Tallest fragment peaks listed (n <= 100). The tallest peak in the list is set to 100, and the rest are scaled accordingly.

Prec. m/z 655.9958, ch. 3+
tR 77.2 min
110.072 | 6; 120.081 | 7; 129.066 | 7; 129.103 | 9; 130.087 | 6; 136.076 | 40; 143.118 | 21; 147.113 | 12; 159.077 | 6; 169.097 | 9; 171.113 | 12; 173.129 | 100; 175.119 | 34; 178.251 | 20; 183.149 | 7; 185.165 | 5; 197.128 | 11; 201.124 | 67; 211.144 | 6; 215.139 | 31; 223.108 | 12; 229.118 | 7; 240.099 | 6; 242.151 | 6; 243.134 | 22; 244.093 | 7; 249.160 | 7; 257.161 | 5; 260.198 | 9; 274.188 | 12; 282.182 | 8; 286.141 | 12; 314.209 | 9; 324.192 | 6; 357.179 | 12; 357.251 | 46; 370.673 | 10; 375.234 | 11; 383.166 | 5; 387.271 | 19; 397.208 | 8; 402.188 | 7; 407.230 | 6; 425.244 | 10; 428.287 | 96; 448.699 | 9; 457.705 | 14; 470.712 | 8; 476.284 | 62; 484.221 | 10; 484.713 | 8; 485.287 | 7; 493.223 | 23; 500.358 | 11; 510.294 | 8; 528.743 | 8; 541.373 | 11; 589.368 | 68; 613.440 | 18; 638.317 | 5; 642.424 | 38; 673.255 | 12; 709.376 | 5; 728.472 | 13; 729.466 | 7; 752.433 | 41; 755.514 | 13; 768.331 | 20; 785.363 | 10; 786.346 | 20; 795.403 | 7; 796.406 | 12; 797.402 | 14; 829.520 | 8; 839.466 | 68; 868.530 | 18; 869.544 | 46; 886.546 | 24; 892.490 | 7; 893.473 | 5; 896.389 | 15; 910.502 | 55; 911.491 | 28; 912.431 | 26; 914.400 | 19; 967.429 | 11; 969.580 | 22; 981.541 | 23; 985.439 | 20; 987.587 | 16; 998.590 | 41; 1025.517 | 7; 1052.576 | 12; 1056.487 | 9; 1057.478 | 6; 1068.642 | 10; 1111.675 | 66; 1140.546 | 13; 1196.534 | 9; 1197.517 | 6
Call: EQYHDLQAAASYITTVR
Confidence: 99%
Mass error: +3.2 ppm
Intensity explained: 36%
Cleavages seen: 12 of 16
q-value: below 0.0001
Neutral mass: 1964.966 Da
Interpreted peaks: H immonium 110.072 | Y immonium 136.076 | y1 175.119 | b2-H2O 240.099 | y2-NH3 257.161 | y2 274.188 | int. DLQ 357.179 | y3 375.234 | b7-H2O++ 448.699 | b7++ 457.705 | y4 476.284 | b8-H2O++ 484.221 | b8-NH3++ 484.713 | b8++ 493.223 | b9++ 528.743 | y5 589.368 | b5 673.255 | y6 752.433 | b6-H2O 768.331 | b6 786.346 | y7 839.466 | y8-H2O 892.490 | y8-NH3 893.473 | b7-H2O 896.389 | y8 910.502 | b7 914.400 | b8-H2O 967.429 | y9 981.541 | b8 985.439 | y10 1052.576 | b11-H2O 1196.534 | b11-NH3 1197.517
Likely interfering peptide: TVLENITLAPIK (2+), giving y1 147.113 | b2 201.124 | y2 260.198 | b3 314.209 | y3 357.251 | y4 428.287 | y5 541.373 | y6 642.424 | y8 869.544 | y9 998.590 | y10 1111.675

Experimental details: This one is from Moorella thermoacetica ATCC 39073. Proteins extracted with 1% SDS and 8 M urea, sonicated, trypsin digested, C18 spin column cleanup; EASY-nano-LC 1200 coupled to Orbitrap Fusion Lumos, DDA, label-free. Experimental condition: strain: ATCC 39073. Digested with trypsin. Fragmentation was carried out by HCD, with Orbitrap Fusion Lumos as the instrument.